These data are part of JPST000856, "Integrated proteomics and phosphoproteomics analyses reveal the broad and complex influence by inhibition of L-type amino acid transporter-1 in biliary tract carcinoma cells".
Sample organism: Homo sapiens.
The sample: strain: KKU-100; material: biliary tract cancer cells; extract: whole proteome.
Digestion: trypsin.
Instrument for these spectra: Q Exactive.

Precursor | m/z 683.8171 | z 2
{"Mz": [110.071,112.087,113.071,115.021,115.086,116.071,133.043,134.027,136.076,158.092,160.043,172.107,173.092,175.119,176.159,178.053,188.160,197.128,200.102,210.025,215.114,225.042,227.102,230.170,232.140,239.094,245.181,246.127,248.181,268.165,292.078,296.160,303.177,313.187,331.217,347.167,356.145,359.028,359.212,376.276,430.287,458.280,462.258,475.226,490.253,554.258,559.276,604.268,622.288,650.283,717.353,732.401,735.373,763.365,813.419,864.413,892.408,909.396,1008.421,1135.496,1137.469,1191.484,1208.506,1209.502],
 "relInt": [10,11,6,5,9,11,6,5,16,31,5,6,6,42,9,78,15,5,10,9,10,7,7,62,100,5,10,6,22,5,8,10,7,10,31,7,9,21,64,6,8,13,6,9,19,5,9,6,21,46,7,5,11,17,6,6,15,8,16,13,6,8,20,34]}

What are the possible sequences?
(tmt)-EMC(cam)IEQDGR 0.99

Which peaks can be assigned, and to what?
y2 = 232.140 | b1 = 359.212 | cleaved tag = 230.170 | b3 = 650.283 | y1 = 175.119 | y1-NH3 = 158.092 | a1 = 331.217 | a3 = 622.288 | b2 = 490.253 | b4 = 763.365 | y8 = 1008.421 | b5 = 892.408 | b7 = 1135.496 | Imm-R-NH3 = 112.087 | a4 = 735.373 | y2-NH3 = 215.114 | y4 = 475.226 | int. MC(cam) = 292.078 | y6 = 717.353 | y3 = 347.167 | Imm-C(cam) = 133.043 | a2 = 462.258 | y5 = 604.268 | a5 = 864.413

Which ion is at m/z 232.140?
The peak at m/z 232.140 is the ion y2, which here means the last 2 residues (GR), charge 1+.

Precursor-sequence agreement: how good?
m/z (calc) = 683.8183; error = -1.7 ppm.

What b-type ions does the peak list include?
b1, b2, b3, b4, b5 and b7.